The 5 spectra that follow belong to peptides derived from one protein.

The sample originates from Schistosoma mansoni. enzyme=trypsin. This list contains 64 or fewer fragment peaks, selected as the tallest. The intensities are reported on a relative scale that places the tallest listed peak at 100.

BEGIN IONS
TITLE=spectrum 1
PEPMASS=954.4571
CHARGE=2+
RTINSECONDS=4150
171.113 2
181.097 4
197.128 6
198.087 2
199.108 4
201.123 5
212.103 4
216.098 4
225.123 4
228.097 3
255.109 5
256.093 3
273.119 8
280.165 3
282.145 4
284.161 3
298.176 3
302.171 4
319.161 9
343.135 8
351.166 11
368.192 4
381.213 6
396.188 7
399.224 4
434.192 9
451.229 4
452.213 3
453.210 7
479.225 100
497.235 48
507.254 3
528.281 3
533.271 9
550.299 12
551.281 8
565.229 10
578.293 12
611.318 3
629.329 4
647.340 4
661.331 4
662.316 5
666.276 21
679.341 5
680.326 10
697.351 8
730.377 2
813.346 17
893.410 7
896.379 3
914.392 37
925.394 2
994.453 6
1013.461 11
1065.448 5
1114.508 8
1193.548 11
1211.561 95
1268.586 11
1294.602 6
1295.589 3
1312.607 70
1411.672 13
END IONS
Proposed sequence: [-17.0265]-QIGNTVTPTVTFTMDGDK
Match confidence: 99%
Next best: nothing close
Marked peaks:
* 171.113 = internal IG
* 181.097 = internal TP-H2O
* 197.128 = a2+
* 198.087 = internal NT-H2O
* 199.108 = internal TP
* 201.123 = internal TV
* 216.098 = internal NT
* 225.123 = b2+
* 255.109 = internal GNT-H2O
* 273.119 = internal GNT
* 280.165 = internal VTP-H2O
* 282.145 = b3+
* 284.161 = internal TVT-H2O
* 298.176 = internal VTP
* 302.171 = internal TVT
* 319.161 = y3+
* 368.192 = a4+
* 396.188 = b4+
* 399.224 = internal TVTP
* 434.192 = y4+
* 479.225 = b5-H2O+
* 497.235 = b5+
* 565.229 = y5+
* 578.293 = b6-H2O+
* 647.340 = internal PTVTFT
* 666.276 = y6+
* 679.341 = b7-H2O+
* 680.326 = b7-NH3+
* 697.351 = b7+
* 813.346 = y7+
* 896.379 = y8-H2O+
* 914.392 = y8+
* 1013.461 = y9+
* 1114.508 = y10+
* 1193.548 = y11-H2O+
* 1211.561 = y11+
* 1294.602 = y12-H2O+
* 1295.589 = y12-NH3+
* 1312.607 = y12+
* 1411.672 = y13+

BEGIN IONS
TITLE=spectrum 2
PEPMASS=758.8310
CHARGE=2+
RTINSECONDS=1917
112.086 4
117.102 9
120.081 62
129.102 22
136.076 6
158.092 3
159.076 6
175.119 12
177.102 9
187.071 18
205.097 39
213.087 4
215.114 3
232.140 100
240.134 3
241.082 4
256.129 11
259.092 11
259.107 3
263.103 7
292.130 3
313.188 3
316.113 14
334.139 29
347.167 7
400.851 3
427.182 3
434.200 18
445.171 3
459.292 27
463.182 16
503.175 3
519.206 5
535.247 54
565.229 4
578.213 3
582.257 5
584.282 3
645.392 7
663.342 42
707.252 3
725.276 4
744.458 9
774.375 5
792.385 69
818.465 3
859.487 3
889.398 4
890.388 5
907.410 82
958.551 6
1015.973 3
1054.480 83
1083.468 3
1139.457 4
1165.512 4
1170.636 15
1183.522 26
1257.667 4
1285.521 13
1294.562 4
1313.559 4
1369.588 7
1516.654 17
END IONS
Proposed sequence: FGEEFDEKTSDGR
Match confidence: 99%
Next best: nothing close
Marked peaks:
* 112.086 = R-NH3 immonium
* 120.081 = F immonium
* 158.092 = y1-NH3+
* 159.076 = internal GE-CO
* 175.119 = y1+
* 177.102 = a2+
* 187.071 = internal GE
* 205.097 = b2+
* 215.114 = y2-NH3+
* 232.140 = y2+
* 241.082 = internal EE-H2O
* 259.092 = internal EE
* 263.103 = internal FD
* 316.113 = internal GEE
* 334.139 = b3+
* 347.167 = y3+
* 434.200 = y4+
* 445.171 = b4-H2O+
* 463.182 = b4+
* 535.247 = y5+
* 663.342 = y6+
* 725.276 = b6+
* 774.375 = y7-H2O+
* 792.385 = y7+
* 889.398 = y8-H2O+
* 890.388 = y8-NH3+
* 907.410 = y8+
* 1054.480 = y9+
* 1083.468 = b9+
* 1165.512 = y10-H2O+
* 1183.522 = y10+
* 1285.521 = b11+
* 1294.562 = y11-H2O+
* 1369.588 = y12+
* 1516.654 = prec+
Probably mixed in: VC[+57.0215]SPDVDVSVPSKK (2+, m/z 758.89): y4+ 459.292, y6+ 645.392, y7+ 744.458, y8+ 859.487, y9+ 958.551, y11+ 1170.636, y12+ 1257.667

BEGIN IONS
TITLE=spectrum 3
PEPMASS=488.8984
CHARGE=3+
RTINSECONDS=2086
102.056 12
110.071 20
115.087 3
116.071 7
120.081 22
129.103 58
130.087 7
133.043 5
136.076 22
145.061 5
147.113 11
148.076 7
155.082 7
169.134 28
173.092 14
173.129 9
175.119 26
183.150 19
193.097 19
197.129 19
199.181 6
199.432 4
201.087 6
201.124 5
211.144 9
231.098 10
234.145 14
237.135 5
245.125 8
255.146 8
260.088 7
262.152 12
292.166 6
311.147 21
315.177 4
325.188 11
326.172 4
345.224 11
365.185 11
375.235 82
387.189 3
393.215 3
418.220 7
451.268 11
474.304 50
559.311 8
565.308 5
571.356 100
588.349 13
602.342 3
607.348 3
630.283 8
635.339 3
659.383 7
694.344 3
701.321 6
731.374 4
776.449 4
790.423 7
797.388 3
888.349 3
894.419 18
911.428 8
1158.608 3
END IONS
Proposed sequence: LSESHNFDAVMSK
Match confidence: 99%
Next best: nothing close
Marked peaks:
* 102.056 = E immonium
* 110.071 = H immonium
* 120.081 = F immonium
* 129.103 = y1-H2O+
* 130.087 = y1-NH3+
* 147.113 = y1+
* 173.129 = a2+
* 201.124 = b2+
* 234.145 = y2+
* 365.185 = y3+
* 797.388 = y7+
* 911.428 = y8+
Probably mixed in: YKTELSGDPVISR (3+, m/z 488.93): y1+ 175.119, y2+ 262.152, b2+ 292.166, y3+ 375.235, b3+ 393.215, y4+ 474.304, y5+ 571.356, b5+ 635.339, b8+ 894.419

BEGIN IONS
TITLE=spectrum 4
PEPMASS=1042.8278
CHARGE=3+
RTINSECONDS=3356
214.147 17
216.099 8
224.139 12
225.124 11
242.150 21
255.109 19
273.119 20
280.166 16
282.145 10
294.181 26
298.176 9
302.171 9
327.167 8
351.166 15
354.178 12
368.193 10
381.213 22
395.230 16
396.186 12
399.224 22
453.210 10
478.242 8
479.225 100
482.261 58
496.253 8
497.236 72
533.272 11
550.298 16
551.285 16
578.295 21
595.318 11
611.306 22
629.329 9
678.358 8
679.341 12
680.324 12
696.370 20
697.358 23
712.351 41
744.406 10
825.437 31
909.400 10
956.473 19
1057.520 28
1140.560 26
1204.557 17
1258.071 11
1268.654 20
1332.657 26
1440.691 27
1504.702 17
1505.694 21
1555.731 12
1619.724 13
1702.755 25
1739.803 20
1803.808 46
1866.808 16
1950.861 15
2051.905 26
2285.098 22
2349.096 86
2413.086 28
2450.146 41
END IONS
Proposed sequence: QIGNTVTPTVTFTM[+15.9949]DGDKM[+15.9949]TMLTESTFK
Match confidence: 99%
Next best: nothing close
Marked peaks:
* 216.099 = internal NT
* 224.139 = b2-H2O+
* 225.124 = b2-NH3+
* 242.150 = b2+
* 255.109 = internal GNT-H2O
* 273.119 = internal GNT
* 280.166 = internal VTP-H2O
* 282.145 = b3-NH3+
* 294.181 = y2+
* 298.176 = internal VTP
* 302.171 = internal TVT
* 395.230 = y3+
* 396.186 = b4-NH3+
* 399.224 = internal TVTP
* 482.261 = y4+
* 496.253 = b5-H2O+
* 497.236 = b5-NH3+
* 595.318 = b6-H2O+
* 611.306 = y5+
* 696.370 = b7-H2O+
* 697.358 = b7-NH3+
* 712.351 = y6+
* 825.437 = y7+
* 956.473 = y8+
* 1057.520 = y9+
* 1140.560 = y10-CH4SO+
* 1204.557 = y10+
* 1268.654 = y11-CH4SO+
* 1332.657 = y11+
* 1504.702 = y13+
* 1505.694 = y13+ isotope
* 1555.731 = y14-CH4SO+
* 1619.724 = y14+
* 1702.755 = y15-CH4SO+
* 1803.808 = y16-CH4SO+
* 2349.096 = y21-CH4SO+
* 2413.086 = y21+
* 2450.146 = y22-CH4SO+

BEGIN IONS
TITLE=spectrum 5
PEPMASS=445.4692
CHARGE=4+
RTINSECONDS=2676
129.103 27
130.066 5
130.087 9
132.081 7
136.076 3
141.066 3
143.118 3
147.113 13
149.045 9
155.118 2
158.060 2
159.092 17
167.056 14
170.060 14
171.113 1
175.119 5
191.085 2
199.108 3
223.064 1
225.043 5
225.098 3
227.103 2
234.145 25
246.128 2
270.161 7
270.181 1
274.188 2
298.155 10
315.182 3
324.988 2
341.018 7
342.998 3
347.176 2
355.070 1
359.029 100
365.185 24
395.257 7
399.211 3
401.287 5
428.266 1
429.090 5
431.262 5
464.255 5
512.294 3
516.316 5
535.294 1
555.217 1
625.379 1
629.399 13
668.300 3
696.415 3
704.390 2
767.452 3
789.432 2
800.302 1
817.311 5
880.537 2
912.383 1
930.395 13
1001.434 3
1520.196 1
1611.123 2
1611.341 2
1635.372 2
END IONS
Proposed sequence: WKLSESHNFDAVMSK
Match confidence: 99%
Next best: nothing close
Marked peaks:
* 129.103 = y1-H2O+
* 130.087 = y1-NH3+
* 147.113 = y1+
* 159.092 = W immonium
* 234.145 = y2+
* 298.155 = b2-NH3+
* 315.182 = b2+
* 347.176 = y3-H2O+
* 365.185 = y3+
* 428.266 = b3+
* 464.255 = y4+
* 535.294 = y5+
Probably mixed in: GTAPEIAAIIHSR (3+, m/z 445.92): y1+ 175.119, y3+ 399.211, y4+ 512.294, y5+ 625.379, y6+ 696.415, y7+ 767.452, y8+ 880.537

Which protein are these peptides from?
14 kDa fatty acid-binding protein (P29498).

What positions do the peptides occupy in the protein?
WKLSESHNFDAVMSK (8-22), LSESHNFDAVMSK (10-22), QIGNTVTPTVTFTMDGDK (31-48), QIGNTVTPTVTFTMDGDKMTMLTESTFK (31-58), FGEEFDEKTSDGR (66-78).

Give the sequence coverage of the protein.
42% (56 of 133 residues).